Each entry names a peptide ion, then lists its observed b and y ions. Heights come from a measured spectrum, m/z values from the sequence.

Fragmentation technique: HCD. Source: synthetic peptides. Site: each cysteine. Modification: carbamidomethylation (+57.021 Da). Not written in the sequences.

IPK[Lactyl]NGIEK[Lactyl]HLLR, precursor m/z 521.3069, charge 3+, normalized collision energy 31
	175.119   70.9 "y1"
	201.147   0.6 "y3^2+"
	211.144   11.3 "b2"
	269.677   19.5 "y4^2+"
	288.203   38.5 "y2"
	369.735   25.0 "y5^2+"
	401.287   35.0 "y3"
	411.260   11.7 "b3"
	434.256   6.8 "y6^2+"
	490.798   0.2 "y7^2+"
	519.309   8.9 "y8^2+"
	525.303   2.2 "b4"
	538.346   54.2 "y4"
	576.330   23.7 "y9^2+"
	581.317   8.3 "b9^2+"
	582.325   24.6 "b5"
	637.859   3.2 "b10^2+"
	676.388   49.2 "y10^2+"
	695.409   4.3 "b6"
	724.915   100.0 "y11^2+"
	738.462   22.1 "y5"
	824.451   4.1 "b7"
	867.505   23.0 "y6"
	980.589   2.8 "y7"
	1024.567   3.3 "b8"
	1037.610   7.8 "y8"
	1151.653   22.5 "y9"
	1161.626   2.2 "b9"
	1274.710   1.2 "b10"
	1351.769   0.4 "y10"

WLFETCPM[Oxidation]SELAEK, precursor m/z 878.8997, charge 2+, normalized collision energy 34
	147.113   75.6 "y1"
	276.155   25.7 "y2"
	300.171   100.0 "b2"
	347.193   50.6 "y3"
	460.277   31.4 "y4"
	460.723   17.0 "y8^2+"
	676.351   19.6 "y6"
	920.439   86.2 "y8"

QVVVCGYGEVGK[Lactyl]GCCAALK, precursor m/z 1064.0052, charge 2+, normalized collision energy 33
	147.113   37.0 "y1"
	228.134   100.0 "b2"
	260.197   25.3 "y2"
	327.203   64.3 "b3"
	331.234   22.8 "y3"
	426.271   25.9 "b4"

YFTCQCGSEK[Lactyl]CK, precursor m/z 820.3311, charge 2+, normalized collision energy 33
	147.113   30.0 "y1"
	311.139   92.0 "b2"
	412.187   15.8 "b3"
	507.260   100.0 "y3"
	780.356   35.7 "y6"

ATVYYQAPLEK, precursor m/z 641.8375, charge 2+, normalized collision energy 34
	147.113   19.6 "y1"
	173.092   18.3 "b2"
	272.160   14.6 "b3"
	276.155   17.2 "y2"
	389.239   6.8 "y3"
	424.729   1.5 "y7^2+"
	435.224   4.8 "b4"
	486.292   100.0 "y4"
	506.261   6.1 "y8^2+"
	557.329   38.8 "y5"
	685.388   19.0 "y6"
	848.451   57.7 "y7"
	1011.515   48.7 "y8"
	1110.583   9.0 "y9"

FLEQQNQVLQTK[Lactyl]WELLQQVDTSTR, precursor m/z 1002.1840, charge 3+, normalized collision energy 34
	175.119   44.8 "y1"
	261.160   44.0 "b2"
	276.167   10.5 "y2"
	363.199   24.6 "y3"
	390.202   16.6 "b3"
	464.246   85.4 "y4"
	579.273   57.8 "y5"
	646.320   15.3 "b5"
	678.342   52.8 "y6"
	760.362   8.3 "b6"
	806.400   83.9 "y7"
	858.441   8.2 "b13^2+"
	888.421   20.1 "b7"
	934.459   100.0 "y8"
	987.489   44.3 "b8"
	1047.543   85.7 "y9"
	1100.573   15.5 "b9"
	1160.627   78.2 "y10"
	1228.632   13.1 "b10"
	1289.670   63.1 "y11"
	1329.680   14.1 "b11"
	1475.749   62.0 "y12"
	1776.913   7.1 "y14"

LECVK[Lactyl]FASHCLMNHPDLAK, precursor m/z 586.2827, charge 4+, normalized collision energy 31
	147.113   100.0 "y1"
	218.150   21.6 "y2"
	243.134   61.2 "b2"
	309.157   8.5 "y8^3+"
	331.234   11.9 "y3"
	446.261   58.9 "y4"
	519.774   33.4 "y9^2+"
	543.314   38.6 "y5"
	572.776   14.6 "b9^2+"
	711.834   6.0 "y12^2+"
	794.416   10.2 "y7"
	820.887   5.0 "y14^2+"
	849.417   5.0 "b6"
	925.456   5.8 "y8"
	1007.487   3.6 "b8"
	1038.540   10.7 "y9"

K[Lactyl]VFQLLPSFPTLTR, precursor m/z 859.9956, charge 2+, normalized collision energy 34
	175.119   13.7 "y1"
	276.167   2.1 "y2"
	300.192   19.0 "b2"
	447.260   8.8 "b3"
	575.319   4.0 "b4"
	587.351   9.2 "y5"
	688.403   7.0 "b5"
	734.420   1.9 "y6"
	821.452   3.5 "y7"
	918.504   100.0 "y8"
	1031.588   34.7 "y9"
	1144.672   21.7 "y10"
	1272.731   10.4 "y11"
	1419.799   24.5 "y12"

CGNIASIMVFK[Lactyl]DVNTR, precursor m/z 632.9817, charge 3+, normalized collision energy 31
	175.119   21.7 "y1"
	276.167   10.6 "y2"
	390.210   13.9 "y3"
	402.714   4.0 "y6^2+"
	476.248   12.3 "y7^2+"
	489.278   18.5 "y4"
	516.224   4.8 "b5"
	604.305   64.5 "y5"
	704.834   4.1 "b12^2+"
	783.421   1.6 "y13^2+"
	804.421   37.3 "y6"
	951.489   100.0 "y7"
	1050.558   31.7 "y8"
	1181.598   10.2 "y9"

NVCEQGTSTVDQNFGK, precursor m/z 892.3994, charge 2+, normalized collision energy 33
	147.113   20.0 "y1"
	204.134   39.5 "y2"
	214.119   50.5 "b2"
	351.203   29.6 "y3"
	374.149   53.9 "b3"
	465.246   38.4 "y4"
	503.192   8.5 "b4"
	577.278   5.1 "y11^2+"
	593.304   46.6 "y5"
	631.250   6.5 "b5"
	708.331   58.5 "y6"
	807.400   22.7 "y7"
	908.447   28.2 "y8"
	995.479   56.1 "y9"
	1096.527   25.2 "y10"
	1153.548   100.0 "y11"
	1281.607   16.8 "y12"
	1410.650   21.3 "y13"
	1570.680   18.3 "y14"

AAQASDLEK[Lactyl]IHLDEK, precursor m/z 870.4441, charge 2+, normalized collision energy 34
	143.081   34.0 "b2"
	147.113   13.8 "y1"
	271.140   84.5 "b3"
	276.155   34.0 "y2"
	342.177   22.9 "b4"
	391.182   34.3 "y3"
	429.209   3.9 "b5"
	504.266   32.0 "y4"
	542.288   2.4 "y8^2+"
	544.236   6.0 "b6"
	598.830   2.5 "y9^2+"
	641.325   100.0 "y5"
	656.343   1.5 "y10^2+"
	657.320   2.9 "b7"
	699.859   2.3 "y11^2+"
	735.378   3.4 "y12^2+"
	754.409   35.4 "y6"
	786.363   6.4 "b8"
	799.407   6.9 "y13^2+"
	834.926   2.8 "y14^2+"
	954.525   35.1 "y7"
	986.479   7.7 "b9"
	1083.568   38.2 "y8"
	1099.563   3.0 "b10"
	1196.652   28.7 "y9"
	1236.622   5.4 "b11"
	1311.679   29.0 "y10"
	1349.706   2.8 "b12"
	1398.711   56.2 "y11"
	1464.733   5.0 "b13"
	1469.748   41.0 "y12"

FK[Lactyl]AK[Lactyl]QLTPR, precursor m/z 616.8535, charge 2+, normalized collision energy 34
	175.119   8.4 "y1"
	272.172   16.9 "y2"
	348.192   20.7 "b2"
	373.219   12.2 "y3"
	419.229   9.8 "b3"
	443.261   0.7 "y7^2+"
	486.303   10.1 "y4"
	543.319   3.4 "y8^2+"
	614.362   20.1 "y5"
	619.345   2.2 "b4"
	814.478   27.4 "y6"
	885.515   100.0 "y7"
	1085.631   7.4 "y8"

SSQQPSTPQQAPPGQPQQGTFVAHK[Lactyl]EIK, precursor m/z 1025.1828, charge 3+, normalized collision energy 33
	147.113   4.7 "y1"
	175.071   4.8 "b2"
	260.197   2.5 "y2"
	303.130   10.8 "b3"
	431.188   14.9 "b4"
	589.356   13.1 "y4"
	615.273   3.2 "b6"
	716.321   8.7 "b7"
	726.414   15.5 "y5"
	777.917   21.2 "y13^2+"
	797.452   13.6 "y6"
	896.520   4.9 "y7"
	918.984   10.4 "y16^2+"
	967.510   100.0 "y17^2+"
	1003.029   3.4 "y18^2+"
	1043.588   5.9 "y8"
	1140.528   5.7 "b11"
	1144.636   5.0 "y9"
	1179.614   10.2 "y21^2+"
	1201.658   15.6 "y10"
	1322.180   6.9 "y24^2+"
	1329.716   7.9 "y11"
	1554.828   34.5 "y13"
	1739.907   2.7 "y15"
	1836.960   7.4 "y16"
	1934.013   19.6 "y17"